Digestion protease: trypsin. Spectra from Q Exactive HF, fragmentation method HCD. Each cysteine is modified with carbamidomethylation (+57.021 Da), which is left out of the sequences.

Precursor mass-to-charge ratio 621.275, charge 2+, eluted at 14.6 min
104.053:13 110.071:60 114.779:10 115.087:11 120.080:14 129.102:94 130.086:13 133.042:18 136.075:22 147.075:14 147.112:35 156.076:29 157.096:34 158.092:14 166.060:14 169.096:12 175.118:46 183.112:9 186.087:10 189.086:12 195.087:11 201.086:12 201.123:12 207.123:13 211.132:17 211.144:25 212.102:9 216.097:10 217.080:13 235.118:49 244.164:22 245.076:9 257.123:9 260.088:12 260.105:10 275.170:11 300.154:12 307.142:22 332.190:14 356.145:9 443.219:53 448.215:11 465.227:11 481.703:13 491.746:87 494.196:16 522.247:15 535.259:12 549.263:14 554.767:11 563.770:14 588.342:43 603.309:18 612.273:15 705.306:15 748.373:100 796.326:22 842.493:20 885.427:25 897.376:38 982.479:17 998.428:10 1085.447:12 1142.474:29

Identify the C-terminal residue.
The residue is lysine (K).

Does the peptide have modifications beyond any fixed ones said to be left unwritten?
Nope.

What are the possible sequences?
  VGSTTSCELCK (0.99)

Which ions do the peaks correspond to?
129.102: a2+
130.086: y1-NH3+
133.042: C(cam) immonium
147.112: y1+
157.096: b2+
307.142: y2+
549.263: y4+
612.273: prec-H2O++
796.326: y6+
897.376: y7+
998.428: y8+
1085.447: y9+
1142.474: y10+

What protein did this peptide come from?
Prosaposin-like (LOC116306814, A0A6P8IZZ5, Actinia tenebrosa), residues 155 to 165.